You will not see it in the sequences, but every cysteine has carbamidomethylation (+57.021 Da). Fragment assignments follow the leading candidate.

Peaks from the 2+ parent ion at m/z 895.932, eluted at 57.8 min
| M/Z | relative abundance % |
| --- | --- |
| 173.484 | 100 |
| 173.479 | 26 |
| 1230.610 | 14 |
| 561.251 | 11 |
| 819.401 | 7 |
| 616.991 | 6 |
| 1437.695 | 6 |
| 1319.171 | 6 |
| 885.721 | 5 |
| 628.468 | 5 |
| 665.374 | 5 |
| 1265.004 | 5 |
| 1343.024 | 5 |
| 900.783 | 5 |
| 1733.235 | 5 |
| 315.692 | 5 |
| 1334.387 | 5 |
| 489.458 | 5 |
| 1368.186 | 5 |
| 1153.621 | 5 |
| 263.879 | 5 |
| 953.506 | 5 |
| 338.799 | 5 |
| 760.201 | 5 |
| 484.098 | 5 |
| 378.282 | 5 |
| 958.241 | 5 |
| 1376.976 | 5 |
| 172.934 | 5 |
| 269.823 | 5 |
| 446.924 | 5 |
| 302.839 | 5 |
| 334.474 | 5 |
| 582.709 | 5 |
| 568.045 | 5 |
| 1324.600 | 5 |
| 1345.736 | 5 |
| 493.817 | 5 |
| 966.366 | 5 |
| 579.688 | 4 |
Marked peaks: 561.251 y_6 | 819.401 b_6 | 1230.610 b_10
First choice: RLEQYEPQSVPSADTA (prob. 60%)

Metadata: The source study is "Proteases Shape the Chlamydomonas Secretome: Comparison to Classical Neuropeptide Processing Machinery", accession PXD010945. The material is from Chlamydomonas reinhardtii. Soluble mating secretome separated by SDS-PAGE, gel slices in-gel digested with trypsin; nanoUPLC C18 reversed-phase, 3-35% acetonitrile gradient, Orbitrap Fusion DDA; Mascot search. Sample details: material: soluble secretome of mating gametes; extract: SDS-PAGE gel slice, tryptic digest. Digestion protease: trypsin. Tandem mass spectra were obtained on Orbitrap Fusion by means of HCD fragmentation.